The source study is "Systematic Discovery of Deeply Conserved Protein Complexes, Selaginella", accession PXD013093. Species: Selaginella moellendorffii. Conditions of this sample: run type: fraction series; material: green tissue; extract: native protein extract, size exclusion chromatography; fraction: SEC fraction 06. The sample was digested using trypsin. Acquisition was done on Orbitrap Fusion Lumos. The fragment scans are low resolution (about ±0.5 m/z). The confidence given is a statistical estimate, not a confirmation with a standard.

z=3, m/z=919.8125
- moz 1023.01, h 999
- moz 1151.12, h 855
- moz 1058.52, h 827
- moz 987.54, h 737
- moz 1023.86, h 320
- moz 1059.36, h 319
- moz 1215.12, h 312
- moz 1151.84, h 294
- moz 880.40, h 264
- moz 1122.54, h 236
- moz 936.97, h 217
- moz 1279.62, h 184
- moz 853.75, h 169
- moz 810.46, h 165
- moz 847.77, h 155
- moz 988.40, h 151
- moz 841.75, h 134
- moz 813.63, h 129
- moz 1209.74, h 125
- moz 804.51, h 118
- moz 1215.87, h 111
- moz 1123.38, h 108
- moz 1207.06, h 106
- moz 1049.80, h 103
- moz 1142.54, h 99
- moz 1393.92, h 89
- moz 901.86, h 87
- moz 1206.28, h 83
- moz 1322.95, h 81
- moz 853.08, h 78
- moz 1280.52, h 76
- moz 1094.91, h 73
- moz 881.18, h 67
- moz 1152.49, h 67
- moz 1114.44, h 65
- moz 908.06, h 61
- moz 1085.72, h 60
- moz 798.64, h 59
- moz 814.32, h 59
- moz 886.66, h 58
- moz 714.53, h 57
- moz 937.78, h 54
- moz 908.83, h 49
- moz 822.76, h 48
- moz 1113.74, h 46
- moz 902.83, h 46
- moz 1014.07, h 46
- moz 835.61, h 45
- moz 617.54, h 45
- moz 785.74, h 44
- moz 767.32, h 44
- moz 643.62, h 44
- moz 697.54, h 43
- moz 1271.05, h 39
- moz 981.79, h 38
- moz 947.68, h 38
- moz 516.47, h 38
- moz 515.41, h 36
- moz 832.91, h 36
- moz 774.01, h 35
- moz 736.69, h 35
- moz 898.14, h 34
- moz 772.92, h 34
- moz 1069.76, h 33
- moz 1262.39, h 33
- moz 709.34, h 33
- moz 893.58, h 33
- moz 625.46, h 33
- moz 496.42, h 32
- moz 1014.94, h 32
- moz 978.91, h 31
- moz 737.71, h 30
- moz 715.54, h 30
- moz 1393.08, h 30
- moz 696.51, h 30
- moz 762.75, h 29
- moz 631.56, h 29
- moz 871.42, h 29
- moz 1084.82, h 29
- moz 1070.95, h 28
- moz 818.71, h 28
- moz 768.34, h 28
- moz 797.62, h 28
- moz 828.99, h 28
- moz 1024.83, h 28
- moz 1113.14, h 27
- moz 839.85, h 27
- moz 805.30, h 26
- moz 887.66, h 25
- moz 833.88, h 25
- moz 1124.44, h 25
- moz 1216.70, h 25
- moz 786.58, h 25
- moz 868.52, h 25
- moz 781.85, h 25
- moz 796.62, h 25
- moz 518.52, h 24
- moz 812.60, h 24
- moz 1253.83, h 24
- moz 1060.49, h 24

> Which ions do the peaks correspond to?
810.46  y22 3+
813.63  y14-H2O 2+ or y7-H2O
880.40  y15 2+
936.97  y16 2+
1023.01  y18 2+
1058.52  y19 2+
1114.44  b11
1122.54  y20 2+
1215.12  y22 2+
1253.83  y11
1279.62  y23 2+

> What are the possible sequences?
SLEQGQAATIDVQYALTHTLTPFPR
Probability: 0.99

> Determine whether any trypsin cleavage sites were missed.
It has none.

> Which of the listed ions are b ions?
b11.

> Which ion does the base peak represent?
mz=1023.01; ion=y18 2+; description=the last 18 residues (ATIDVQYALTHTLTPFPR), charge 2+

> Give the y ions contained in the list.
y11, y15, y16, y18, y19, y20, y22 and y23.